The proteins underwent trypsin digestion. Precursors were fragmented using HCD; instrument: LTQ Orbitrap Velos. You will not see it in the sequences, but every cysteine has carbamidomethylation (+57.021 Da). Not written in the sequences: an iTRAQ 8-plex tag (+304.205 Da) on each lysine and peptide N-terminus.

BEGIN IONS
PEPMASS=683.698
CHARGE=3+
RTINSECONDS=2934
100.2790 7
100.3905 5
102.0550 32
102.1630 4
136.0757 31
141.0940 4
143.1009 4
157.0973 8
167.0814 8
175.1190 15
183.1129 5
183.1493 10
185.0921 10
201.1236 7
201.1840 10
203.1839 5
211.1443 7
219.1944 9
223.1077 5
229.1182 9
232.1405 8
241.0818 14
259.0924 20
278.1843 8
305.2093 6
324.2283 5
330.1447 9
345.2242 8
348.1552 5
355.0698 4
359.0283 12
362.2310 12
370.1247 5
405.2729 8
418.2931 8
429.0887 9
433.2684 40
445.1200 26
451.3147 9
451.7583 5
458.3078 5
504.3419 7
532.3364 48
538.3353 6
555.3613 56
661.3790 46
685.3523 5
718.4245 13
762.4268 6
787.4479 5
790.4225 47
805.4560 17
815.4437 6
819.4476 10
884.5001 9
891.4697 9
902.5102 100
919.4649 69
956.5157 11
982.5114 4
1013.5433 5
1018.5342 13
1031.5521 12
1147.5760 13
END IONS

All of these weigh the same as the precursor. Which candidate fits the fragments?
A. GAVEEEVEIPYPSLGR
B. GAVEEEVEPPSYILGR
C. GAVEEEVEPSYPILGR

GAVEEEVEPSYPILGR (C).

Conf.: 0.99
Explained peaks:
102.0550	E immonium
136.0757	Y immonium
157.0973	internal PS-CO
167.0814	internal PS-H2O
175.1190	y1+
183.1493	internal PI-CO
185.0921	internal PS
201.1236	internal VE-CO
211.1443	internal PI
229.1182	internal VE
232.1405	y2+
241.0818	internal EE-H2O
259.0924	internal EE
278.1843	y5++
305.2093	cleaved tag
324.2283	internal PIL
330.1447	internal PSY-H2O
345.2242	y3+
348.1552	internal PSY
362.2310	b1+
405.2729	a2+
433.2684	b2+
451.7583	y8++
458.3078	y4+
504.3419	a3+
532.3364	b3+
538.3353	y5-NH3+
555.3613	y5+
661.3790	b4+
718.4245	y6+
762.4268	a5+
787.4479	y7-H2O+
790.4225	b5+
805.4560	y7+
884.5001	y8-H2O+
891.4697	a6+
902.5102	y8+
919.4649	b6+
1013.5433	y9-H2O+
1018.5342	b7+
1031.5521	y9+
1147.5760	b8+